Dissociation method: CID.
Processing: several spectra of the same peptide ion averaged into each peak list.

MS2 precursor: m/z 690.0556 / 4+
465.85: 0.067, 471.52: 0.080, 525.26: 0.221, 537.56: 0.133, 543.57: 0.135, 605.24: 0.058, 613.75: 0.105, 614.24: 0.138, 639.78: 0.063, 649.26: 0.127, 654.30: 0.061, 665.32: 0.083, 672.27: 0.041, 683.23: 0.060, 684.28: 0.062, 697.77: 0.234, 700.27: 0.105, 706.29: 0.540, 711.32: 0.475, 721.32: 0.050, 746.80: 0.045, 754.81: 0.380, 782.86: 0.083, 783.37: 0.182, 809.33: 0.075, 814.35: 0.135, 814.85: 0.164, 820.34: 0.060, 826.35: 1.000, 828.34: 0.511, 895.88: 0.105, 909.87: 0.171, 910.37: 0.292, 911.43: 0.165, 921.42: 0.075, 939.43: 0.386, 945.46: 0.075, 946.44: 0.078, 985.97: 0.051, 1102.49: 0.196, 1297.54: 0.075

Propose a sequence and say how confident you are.
WFNDHPEYHANPFYIDGESYAGK 99%

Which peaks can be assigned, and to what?
m/z 525.26: y(5)
m/z 654.30: y(6)
m/z 711.32: y(7)
m/z 826.35: y(8)
m/z 939.43: y(9)
m/z 1102.49: y(10)
m/z 700.27: b(5)
m/z 613.75: b(9)^2+
m/z 649.26: b(10)^2+
m/z 706.29: b(11)^2+
m/z 754.81: b(12)^2+
m/z 828.34: b(13)^2+
m/z 909.87: b(14)^2+
m/z 921.42: y(9)-18
m/z 605.24: b(9)-17^2+
m/z 697.77: b(11)-17^2+
m/z 672.27: a(5)
m/z 614.24: b(9)^2+ 13C
m/z 910.37: b(14)^2+ 13C

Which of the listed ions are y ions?
y5, y6, y7, y8, y9 and y10.

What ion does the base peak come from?
mz=826.35; ion=y(8); description=the last 8 residues (DGESYAGK), charge 1+

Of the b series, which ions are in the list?
b5, b9, b10, b11, b12, b13 and b14.

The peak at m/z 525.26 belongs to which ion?
m/z: 525.26 | Ion: y(5) | Description: the last 5 residues (SYAGK), charge 1+